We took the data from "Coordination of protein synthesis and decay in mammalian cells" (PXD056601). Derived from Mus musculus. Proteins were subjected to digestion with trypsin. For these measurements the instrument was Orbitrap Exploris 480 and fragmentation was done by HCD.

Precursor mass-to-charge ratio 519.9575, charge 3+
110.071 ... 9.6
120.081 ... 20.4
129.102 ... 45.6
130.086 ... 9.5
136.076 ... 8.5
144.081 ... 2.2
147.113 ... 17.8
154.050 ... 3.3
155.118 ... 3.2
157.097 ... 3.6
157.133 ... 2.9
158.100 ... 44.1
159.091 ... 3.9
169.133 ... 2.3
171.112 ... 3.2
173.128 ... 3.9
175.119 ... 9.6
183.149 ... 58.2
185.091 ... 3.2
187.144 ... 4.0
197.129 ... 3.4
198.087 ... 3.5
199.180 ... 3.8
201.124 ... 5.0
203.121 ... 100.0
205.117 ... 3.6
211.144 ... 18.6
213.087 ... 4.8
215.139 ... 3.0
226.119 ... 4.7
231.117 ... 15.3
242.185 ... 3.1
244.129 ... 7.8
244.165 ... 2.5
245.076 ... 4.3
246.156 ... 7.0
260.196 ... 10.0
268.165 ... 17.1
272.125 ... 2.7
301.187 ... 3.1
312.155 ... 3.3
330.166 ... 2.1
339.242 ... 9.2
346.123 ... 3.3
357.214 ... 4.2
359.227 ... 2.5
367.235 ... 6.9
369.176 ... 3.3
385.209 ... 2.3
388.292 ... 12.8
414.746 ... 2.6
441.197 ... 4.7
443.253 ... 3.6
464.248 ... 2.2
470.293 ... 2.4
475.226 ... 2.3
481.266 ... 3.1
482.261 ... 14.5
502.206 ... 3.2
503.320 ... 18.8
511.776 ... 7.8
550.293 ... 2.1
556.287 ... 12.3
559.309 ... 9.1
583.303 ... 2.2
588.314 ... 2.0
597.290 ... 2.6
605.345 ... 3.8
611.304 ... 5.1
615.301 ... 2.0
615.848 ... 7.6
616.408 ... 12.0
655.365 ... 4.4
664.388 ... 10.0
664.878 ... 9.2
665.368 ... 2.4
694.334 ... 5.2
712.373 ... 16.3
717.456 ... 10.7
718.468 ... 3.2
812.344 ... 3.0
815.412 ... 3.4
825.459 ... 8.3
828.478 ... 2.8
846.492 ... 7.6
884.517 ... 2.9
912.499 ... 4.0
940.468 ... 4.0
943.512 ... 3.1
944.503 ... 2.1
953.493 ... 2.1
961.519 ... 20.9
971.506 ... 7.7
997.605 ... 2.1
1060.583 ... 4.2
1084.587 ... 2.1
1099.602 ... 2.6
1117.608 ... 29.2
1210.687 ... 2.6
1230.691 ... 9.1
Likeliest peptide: MVPLGVDETIDKLK (0.99)
Modified residues: none | Calculated mass: 1556.8484 Da | Mass error: +1.5 ppm | Cleavages seen: 12 of 13 | Protein's organism: Mus musculus | Order taken from the database: M1-V2
Interpreted peaks:
- 147.113: y1
- 260.196: y2
- 388.292: y3
- 503.320: y4
- 616.408: y5
- 717.456: y6
- 359.227: y6^2+
- 846.492: y7
- 961.519: y8
- 481.266: y8^2+
- 1060.583: y9
- 1117.608: y10
- 559.309: y10^2+
- 1230.691: y11
- 615.848: y11^2+
- 664.388: y12^2+
- 443.253: y12^3+
- 231.117: b2
- 712.373: b7
- 129.102: y1-H2O
- 130.086: y1-NH3
- 242.185: y2-H2O
- 828.478: y7-H2O
- 414.746: y7-H2O^2+
- 943.512: y8-H2O
- 944.503: y8-NH3
- 1099.602: y10-H2O
- 550.293: y10-H2O^2+
- 655.365: y12-H2O^2+
- 203.121: a2
- 157.097: internal-GV
- 169.133: internal-VP-CO
- 171.112: internal-LG
- 183.149: internal-PL-CO
- 187.144: internal-TI-CO
- 197.129: internal-VP
- 211.144: internal-PL
- 215.139: internal-TI
- 244.129: internal-DK
- 245.076: internal-DE
- 268.165: internal-PLG
- 272.125: internal-GVD
- 312.155: internal-TID-H2O
- 330.166: internal-TID
- 346.123: internal-DET
- 357.214: internal-IDK
- 367.235: internal-VPLG
- 385.209: internal-LGVD
- 470.293: internal-IDKL
- 482.261: internal-PLGVD
- 611.304: internal-PLGVDE